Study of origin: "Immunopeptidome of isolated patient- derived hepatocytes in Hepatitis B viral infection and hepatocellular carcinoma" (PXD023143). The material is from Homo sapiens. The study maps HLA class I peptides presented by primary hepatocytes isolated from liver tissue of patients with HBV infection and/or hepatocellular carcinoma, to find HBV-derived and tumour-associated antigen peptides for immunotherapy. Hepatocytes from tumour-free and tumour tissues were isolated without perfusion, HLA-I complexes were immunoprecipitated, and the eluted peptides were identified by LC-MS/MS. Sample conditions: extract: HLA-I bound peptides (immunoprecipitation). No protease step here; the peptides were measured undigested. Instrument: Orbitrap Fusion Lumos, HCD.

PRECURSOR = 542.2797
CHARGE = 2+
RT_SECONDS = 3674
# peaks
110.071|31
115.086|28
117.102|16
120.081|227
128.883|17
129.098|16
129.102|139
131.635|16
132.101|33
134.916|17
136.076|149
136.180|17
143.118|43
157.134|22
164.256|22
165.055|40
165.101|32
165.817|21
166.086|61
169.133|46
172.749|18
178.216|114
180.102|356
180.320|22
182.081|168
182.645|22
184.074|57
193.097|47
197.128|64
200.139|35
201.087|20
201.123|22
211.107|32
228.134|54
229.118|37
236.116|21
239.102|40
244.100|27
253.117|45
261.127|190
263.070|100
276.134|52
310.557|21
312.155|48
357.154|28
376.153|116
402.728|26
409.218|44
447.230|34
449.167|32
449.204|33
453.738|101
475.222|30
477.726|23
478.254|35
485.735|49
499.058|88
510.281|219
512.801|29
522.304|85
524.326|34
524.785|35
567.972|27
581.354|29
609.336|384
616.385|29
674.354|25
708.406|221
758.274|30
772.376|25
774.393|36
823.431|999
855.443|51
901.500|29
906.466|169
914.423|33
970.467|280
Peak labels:
166.09,y1 +F
253.12,y2 +S
409.22,y3 +R
522.30,y4 +L
609.34,y5 +S
708.41,y6 +V
823.43,y7 +D
970.47,y8 +M[Oxidation]
485.74,y8^2
261.13,b2 +IM[Oxidation]
376.15,b3 +D
475.22,b4 +V
906.47,y8-CH4SO
453.74,y8-CH4SO^2
197.13,b2-CH4SO
312.16,b3-CH4SO
447.23,a4
510.28,p-CH4SO^2
201.12,int(SL)
263.07,int(M[Oxidation]D)
449.17,int(M[Oxidation]DVS)
120.08,immonium F
Match: IM[Oxidation]DVSLRSF
Posterior probability: 0.99
Also possible: none in contention
PTMs: oxidation on M2
Calculated monoisotopic mass: 1082.5430 Da
Bond coverage: 8 of 8
Species: Homo sapiens
Neutral mass: 1082.545 Da
Order taken from the database: none